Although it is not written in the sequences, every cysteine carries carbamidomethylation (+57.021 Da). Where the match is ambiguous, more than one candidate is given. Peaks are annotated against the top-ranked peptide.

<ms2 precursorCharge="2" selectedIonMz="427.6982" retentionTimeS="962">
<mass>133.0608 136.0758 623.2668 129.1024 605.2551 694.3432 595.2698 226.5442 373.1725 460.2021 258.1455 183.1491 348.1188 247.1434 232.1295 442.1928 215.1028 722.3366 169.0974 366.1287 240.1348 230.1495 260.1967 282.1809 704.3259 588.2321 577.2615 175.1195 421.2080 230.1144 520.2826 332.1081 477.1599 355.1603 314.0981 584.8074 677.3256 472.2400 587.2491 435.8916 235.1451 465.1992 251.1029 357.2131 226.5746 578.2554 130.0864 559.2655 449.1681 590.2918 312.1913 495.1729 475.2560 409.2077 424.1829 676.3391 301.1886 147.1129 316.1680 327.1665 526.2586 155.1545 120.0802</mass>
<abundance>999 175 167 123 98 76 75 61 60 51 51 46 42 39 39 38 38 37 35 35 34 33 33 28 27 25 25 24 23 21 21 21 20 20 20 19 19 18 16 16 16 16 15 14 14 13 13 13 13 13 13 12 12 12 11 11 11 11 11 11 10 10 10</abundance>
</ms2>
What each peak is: 133.0608 y1 +N; 232.1295 y2 +V; 258.1455 b2 +KE; 373.1725 b3 +D; 460.2021 b4 +S; 623.2668 b5 +Y; 722.3366 b6 +V; 215.1028 y2-NH3; 465.1992 y4-NH3; 240.1348 b2-H2O; 355.1603 b3-H2O; 442.1928 b4-H2O; 605.2551 b5-H2O; 704.3259 b6-H2O; 230.1495 a2; 595.2698 a5; 694.3432 a6; 251.1029 int. SY; 314.0981 int. EDS-H2O; 332.1081 int. EDS; 348.1188 int. DSY-H2O; 366.1287 int. DSY; 495.1729 int. EDSY; 136.0758 immonium Y
Suggested sequence: KEDSYVN [0.95]
Mods: none
Calculated monoisotopic mass: 853.3818 Da
Precursor error: +0.1 ppm
Share of listed intensity explained: 72%
Species: Fervidobacterium pennivorans
Peptide ends: one end was not made by the enzyme
Residues the ladder does not order: K1-E2

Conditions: Sample from Fervidobacterium pennivorans DSM 9078. Sample conditions: strain: DSM 9078; genome: CP003260. Digestion enzyme: trypsin. Measured on Orbitrap Exploris 480.